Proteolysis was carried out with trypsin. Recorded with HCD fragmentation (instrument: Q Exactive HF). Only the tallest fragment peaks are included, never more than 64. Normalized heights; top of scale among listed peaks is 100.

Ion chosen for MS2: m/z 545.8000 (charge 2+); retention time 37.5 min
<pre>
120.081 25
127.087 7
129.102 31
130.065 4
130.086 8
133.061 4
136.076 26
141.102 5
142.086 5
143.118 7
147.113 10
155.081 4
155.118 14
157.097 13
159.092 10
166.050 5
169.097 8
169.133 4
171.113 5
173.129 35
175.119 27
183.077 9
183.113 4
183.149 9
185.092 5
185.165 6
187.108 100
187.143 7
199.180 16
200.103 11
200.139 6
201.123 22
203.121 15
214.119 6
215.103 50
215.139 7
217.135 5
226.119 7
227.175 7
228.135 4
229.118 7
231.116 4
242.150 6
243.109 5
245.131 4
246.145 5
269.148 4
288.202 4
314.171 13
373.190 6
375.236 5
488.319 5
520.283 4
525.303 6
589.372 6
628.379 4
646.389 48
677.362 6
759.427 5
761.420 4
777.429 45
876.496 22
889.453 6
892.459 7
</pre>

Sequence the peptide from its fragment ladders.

The 2+ precursor at m/z 545.8000 corresponds to a neutral mass of 1089.585 Da.

With water plus a proton (19.018) as the starting point, the y ladder from the C-terminus reads:
y1 175.119: +156.101 = R
y3 375.236: +200.117 = possibly L/I + S, or T + V
y4 488.319: +113.083 = L/I
y5 589.372: +101.053 = T
y6 646.389: +57.017 = G
y7 777.429: +131.040 = M
y8 876.496: +99.067 = V
Delta mass, final y ion to intact peptide (MH+): 214.10 = possibly D + V

With a proton (1.007) as the starting point, the b ladder from the N-terminus reads:
b2 215.103: +214.096 = possibly D + V
b3 314.171: +99.068 = V

Sequence with mass gaps: [gap 214.096]VMGTL[gap 200.117]R. L is written for L/I.

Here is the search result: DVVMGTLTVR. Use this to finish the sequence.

DV accounts for the 214.096 gap (calc. 214.095).
TV accounts for the 200.117 gap (calc. 200.116).
Whole peptide: calculated 1089.585 Da, measured 1089.585.

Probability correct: 99%
Annotated peaks: y1 +R at 175.119 | y3 +TV at 375.236 | y4 +L at 488.319 | y5 +T at 589.372 | y6 +G at 646.389 | y7 +M at 777.429 | y8 +V at 876.496 | b2 +DV at 215.103 | b3 +V at 314.171 | y6-H2O at 628.379 | a2 at 187.108 | int(TV-CO) at 173.129 | int(TV-H2O) at 183.113 | int(TL-CO) at 187.143 | int(TV) at 201.123 | int(VM-CO) at 203.121 | int(TL) at 215.139 | int(VM) at 231.116